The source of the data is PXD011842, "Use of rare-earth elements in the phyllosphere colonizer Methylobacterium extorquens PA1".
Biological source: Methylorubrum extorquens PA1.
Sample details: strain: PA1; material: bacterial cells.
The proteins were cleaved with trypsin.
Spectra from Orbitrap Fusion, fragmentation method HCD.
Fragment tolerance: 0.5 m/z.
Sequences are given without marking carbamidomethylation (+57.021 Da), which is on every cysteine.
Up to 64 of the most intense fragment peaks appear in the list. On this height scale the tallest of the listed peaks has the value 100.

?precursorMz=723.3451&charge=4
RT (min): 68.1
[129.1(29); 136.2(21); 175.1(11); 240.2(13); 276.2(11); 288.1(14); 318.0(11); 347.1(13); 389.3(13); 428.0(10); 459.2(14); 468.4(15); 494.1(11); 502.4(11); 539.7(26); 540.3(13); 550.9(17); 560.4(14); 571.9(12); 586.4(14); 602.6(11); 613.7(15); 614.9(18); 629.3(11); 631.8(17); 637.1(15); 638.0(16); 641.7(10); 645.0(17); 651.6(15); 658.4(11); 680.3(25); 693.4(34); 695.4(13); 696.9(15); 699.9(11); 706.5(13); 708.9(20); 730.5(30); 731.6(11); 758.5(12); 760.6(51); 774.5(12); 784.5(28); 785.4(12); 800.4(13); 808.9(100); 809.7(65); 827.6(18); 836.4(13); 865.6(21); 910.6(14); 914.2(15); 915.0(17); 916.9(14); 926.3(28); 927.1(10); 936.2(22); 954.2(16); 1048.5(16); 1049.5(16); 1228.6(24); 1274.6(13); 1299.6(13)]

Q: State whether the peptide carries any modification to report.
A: No, there is none to report.

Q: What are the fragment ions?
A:
175.1	y1
560.4	y4
586.4	y9(2+)
1228.6	y10
1299.6	y11
760.6	y13(2+)
808.9	y14(2+)
865.6	y15(2+)
468.4	b8(2+)
1048.5	b9
1274.6	b11
638.0	b11(2+)
680.3	y5-NH3
136.2	imm. Y

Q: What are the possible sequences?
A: MKTADCDILILPGYAGSEEEHWQAR (99%)

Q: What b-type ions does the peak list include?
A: b8, b9 and b11.